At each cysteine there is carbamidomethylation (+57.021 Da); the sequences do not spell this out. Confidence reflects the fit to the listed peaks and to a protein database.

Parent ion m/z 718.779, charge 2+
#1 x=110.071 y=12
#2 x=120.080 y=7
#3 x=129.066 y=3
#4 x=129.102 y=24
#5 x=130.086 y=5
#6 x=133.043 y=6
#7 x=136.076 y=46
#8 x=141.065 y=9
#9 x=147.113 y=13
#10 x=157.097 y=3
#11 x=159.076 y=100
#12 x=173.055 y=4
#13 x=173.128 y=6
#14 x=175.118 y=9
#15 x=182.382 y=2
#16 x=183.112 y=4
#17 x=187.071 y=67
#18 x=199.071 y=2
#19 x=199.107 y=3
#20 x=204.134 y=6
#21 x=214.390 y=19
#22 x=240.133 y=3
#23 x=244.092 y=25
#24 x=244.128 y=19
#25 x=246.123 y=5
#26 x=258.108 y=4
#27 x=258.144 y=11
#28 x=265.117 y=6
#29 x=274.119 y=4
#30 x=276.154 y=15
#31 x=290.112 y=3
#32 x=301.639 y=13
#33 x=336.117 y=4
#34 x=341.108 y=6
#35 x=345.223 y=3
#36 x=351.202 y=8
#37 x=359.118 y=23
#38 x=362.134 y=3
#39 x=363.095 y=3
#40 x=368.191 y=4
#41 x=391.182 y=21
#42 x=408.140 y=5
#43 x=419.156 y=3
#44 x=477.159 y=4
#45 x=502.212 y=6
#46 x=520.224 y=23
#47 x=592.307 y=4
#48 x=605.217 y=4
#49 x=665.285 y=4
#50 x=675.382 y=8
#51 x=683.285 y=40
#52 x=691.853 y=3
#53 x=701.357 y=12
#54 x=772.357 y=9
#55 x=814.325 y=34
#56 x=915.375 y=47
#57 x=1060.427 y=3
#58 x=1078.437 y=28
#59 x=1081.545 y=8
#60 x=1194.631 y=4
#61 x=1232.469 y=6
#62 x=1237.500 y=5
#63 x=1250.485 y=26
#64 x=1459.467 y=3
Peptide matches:
- DAGDYTMYEDEK (confidence 99%)
Molecular formula: C60H85N13O26S
Theoretical neutral mass: 1435.5449 Da
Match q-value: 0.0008
Observed mass: 1435.543 Da
Annotation: internal AG at 129.066, y1-H2O at 129.102, y1-NH3 at 130.086, imm. Y at 136.076, y1 at 147.113, a2 at 159.076, internal GD at 173.055, b2 at 187.071, b3 at 244.092, y2-H2O at 258.144, internal YT at 265.117, y2 at 276.154, internal GDY at 336.117, b4-H2O at 341.108, b4 at 359.118, y3 at 391.182, internal YED at 408.140, y4-H2O at 502.212, y4 at 520.224, b6-H2O at 605.217, y5 at 683.285, y6 at 814.325, y7 at 915.375, y8-H2O at 1060.427, y8 at 1078.437, y10-H2O at 1232.469, y10 at 1250.485

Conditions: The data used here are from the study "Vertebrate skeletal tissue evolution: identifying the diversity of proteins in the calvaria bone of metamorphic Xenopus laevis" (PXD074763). Derived from Xenopus laevis. Stage NF60 calvaria cleaned with collagenase/trypsin and dried, chondroitinase-treated, then extracted sequentially with 4 M guanidine (E1) and 0.5 M EDTA (E2). SP3 cleanup and trypsin digestion, reversed-phase nanoLC on UltiMate 3000 with Q Exactive HF-X, HCD. The sample: material: calvaria bone (frontoparietal); time: stage NF60 (metamorphic tadpole). Proteolysis was carried out with trypsin. Acquired on Q Exactive HF-X. Fragments with a clear isotope pattern were recalculated as singly charged ions.